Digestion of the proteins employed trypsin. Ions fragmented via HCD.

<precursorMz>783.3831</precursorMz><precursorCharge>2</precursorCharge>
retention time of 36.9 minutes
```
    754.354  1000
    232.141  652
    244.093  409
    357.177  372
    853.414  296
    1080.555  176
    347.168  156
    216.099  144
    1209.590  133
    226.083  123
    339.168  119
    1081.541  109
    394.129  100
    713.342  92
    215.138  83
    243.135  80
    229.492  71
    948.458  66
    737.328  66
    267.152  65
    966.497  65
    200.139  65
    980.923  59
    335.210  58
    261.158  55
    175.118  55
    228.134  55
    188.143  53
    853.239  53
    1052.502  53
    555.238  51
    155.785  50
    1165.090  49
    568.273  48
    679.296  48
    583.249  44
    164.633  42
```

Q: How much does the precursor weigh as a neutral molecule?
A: Neutral mass: 1564.752 Da; formula: (m/z − 1.00728) × 2.

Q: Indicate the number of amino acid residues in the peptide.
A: Number of residues: 13.

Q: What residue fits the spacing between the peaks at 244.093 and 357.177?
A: The gap is 113.084, which matches leucine or isoleucine (L/I), residue mass 113.084.

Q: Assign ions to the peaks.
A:
175.118: y1 +R
232.141: y2 +G
347.168: y3 +N[Deamidated]
754.354: y6 +PYF
853.414: y7 +V
966.497: y8 +L
1080.555: y9 +N
1209.590: y10 +E
244.093: b2 +NE
357.177: b3 +L
713.342: b6 +ENL
737.328: y6-NH3
226.083: b2-H2O
339.168: b3-H2O
216.099: a2
200.139: int. NL-CO
215.138: int. EL-CO
228.134: int. NL
243.135: int. EL

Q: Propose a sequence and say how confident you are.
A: NELENLVPYFN[Deamidated]GR
ID confidence: 99%

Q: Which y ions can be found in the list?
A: y1, y2, y3, y6, y7, y8, y9 and y10.

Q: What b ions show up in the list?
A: b2, b3 and b6.

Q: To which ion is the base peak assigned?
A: That peak, m/z 754.354, is y6: the last 6 residues (PYFNGR), charge 1+.

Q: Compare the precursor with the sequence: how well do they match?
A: The theoretical m/z is 783.3834, which gives an error of -0.3 ppm.